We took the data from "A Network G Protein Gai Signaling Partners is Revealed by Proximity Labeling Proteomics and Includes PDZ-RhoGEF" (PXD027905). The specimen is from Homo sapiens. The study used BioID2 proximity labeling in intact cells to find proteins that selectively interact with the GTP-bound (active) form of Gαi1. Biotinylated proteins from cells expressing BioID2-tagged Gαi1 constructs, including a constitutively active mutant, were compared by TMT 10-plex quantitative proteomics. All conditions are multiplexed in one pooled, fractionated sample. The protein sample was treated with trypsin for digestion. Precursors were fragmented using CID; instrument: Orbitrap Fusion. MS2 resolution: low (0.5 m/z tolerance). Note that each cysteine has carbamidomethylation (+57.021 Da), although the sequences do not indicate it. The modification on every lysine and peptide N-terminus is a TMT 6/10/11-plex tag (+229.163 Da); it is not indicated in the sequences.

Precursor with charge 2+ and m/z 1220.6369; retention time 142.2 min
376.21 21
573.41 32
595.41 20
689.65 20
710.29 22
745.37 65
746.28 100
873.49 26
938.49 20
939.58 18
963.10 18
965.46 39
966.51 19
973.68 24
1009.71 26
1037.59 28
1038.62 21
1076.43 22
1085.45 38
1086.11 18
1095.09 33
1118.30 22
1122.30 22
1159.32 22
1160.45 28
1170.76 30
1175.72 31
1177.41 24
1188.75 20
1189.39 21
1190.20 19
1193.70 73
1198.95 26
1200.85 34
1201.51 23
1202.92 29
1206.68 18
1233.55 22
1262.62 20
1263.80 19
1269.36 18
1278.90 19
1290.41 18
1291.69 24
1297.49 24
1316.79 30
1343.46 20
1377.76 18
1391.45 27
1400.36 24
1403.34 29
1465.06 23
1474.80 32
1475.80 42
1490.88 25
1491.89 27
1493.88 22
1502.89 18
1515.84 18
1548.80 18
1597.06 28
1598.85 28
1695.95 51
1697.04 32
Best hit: DLDGN(deam)GYPDLIVGSFGVDK (confidence 0.98)
Elemental formula: C104[13C]8H172N22[15N]2O36; Theoretical neutral mass: 2439.2575 Da; Error: +0.7 ppm; Share of listed intensity explained: 28%; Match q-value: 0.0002; Source protein: Integrin alpha-5 (ITGA5, P08648); Position in protein: 465-483; Species: Homo sapiens; Observed mass: 2439.259 Da; Order not fixed by the main ion series: D1-D3, G4-N5, G6-Y7, P8-D9, G13-D18
Ions assigned: [(376.21, "y1"), (573.41, "b3"), (745.37, "b5"), (938.49, "y7"), (965.46, "b7"), (966.51, "b7 13C"), (1037.59, "y8"), (1038.62, "y8 13C"), (1160.45, "b9-NH3"), (1177.41, "b9"), (1262.62, "a10"), (1263.80, "y10"), (1475.80, "y12"), (1502.89, "b12"), (1695.95, "y14"), (1697.04, "y14 13C")]